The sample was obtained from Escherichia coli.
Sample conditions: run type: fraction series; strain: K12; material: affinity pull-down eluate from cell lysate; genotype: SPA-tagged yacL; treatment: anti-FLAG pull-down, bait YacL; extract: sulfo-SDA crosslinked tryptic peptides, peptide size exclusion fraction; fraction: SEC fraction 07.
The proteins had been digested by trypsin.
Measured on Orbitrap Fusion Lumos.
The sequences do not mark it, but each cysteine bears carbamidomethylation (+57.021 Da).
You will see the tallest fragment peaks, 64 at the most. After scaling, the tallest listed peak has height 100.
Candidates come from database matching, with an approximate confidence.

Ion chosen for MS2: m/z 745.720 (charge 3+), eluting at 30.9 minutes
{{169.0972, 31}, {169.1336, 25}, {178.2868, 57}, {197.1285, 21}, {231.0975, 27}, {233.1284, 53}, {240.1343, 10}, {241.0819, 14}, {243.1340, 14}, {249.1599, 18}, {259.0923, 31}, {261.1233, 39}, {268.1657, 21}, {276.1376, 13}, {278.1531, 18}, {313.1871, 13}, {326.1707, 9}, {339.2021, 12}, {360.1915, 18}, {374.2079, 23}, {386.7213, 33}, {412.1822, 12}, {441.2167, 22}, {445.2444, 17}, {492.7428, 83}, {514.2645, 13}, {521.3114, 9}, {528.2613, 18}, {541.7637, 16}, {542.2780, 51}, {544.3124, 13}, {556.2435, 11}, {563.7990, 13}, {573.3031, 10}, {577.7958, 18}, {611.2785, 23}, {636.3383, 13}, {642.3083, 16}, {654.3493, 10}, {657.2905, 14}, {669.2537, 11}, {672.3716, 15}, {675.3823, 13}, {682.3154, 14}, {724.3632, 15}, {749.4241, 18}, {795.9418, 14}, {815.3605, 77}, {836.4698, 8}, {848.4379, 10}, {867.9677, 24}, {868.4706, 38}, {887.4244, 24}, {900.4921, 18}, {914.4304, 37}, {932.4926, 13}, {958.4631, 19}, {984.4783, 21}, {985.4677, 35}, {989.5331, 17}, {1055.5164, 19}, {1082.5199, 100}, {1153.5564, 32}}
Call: EEIEGSGILSKDDIIDVM[Oxidation]KK (confidence 90%)
Modified residues: oxidation on M18
Molecular formula: C95H163N23O36S
Calculated mass: 2234.1352 Da
Intensity explained: 16%
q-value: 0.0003
From protein: DNA-directed RNA polymerase subunit beta (rpoB, P0A8V4)
Protein positions: 412-431
Protein's organism: Escherichia coli
Peaks accounted for:
{{169.0972, 31} "none", {169.1336, 25} "none", {178.2868, 57} "none", {197.1285, 21} "none", {231.0975, 27} "a2", {233.1284, 53} "none", {240.1343, 10} "none", {241.0819, 14} "b2-18", {243.1340, 14} "none", {249.1599, 18} "none", {259.0923, 31} "b2", {261.1233, 39} "none", {268.1657, 21} "none", {276.1376, 13} "none", {278.1531, 18} "none", {313.1871, 13} "none", {326.1707, 9} "none", {339.2021, 12} "none", {360.1915, 18} "none", {374.2079, 23} "none", {386.7213, 33} "none", {412.1822, 12} "none", {441.2167, 22} "none", {445.2444, 17} "none", {492.7428, 83} "none", {514.2645, 13} "none", {521.3114, 9} "y4", {528.2613, 18} "none", {541.7637, 16} "none", {542.2780, 51} "none", {544.3124, 13} "none", {556.2435, 11} "none", {563.7990, 13} "none", {573.3031, 10} "none", {577.7958, 18} "none", {611.2785, 23} "none", {636.3383, 13} "y5", {642.3083, 16} "none", {654.3493, 10} "y11^2+", {657.2905, 14} "none", {669.2537, 11} "none", {672.3716, 15} "none", {675.3823, 13} "none", {682.3154, 14} "none", {724.3632, 15} "none", {749.4241, 18} "y6", {795.9418, 14} "y14^2+", {815.3605, 77} "none", {836.4698, 8} "none", {848.4379, 10} "none", {867.9677, 24} "y16^2+", {868.4706, 38} "y16^2+ isotope", {887.4244, 24} "none", {900.4921, 18} "y17-64^2+", {914.4304, 37} "none", {932.4926, 13} "y17^2+", {958.4631, 19} "none", {984.4783, 21} "none", {985.4677, 35} "none", {989.5331, 17} "none", {1055.5164, 19} "none", {1082.5199, 100} "none", {1153.5564, 32} "none"}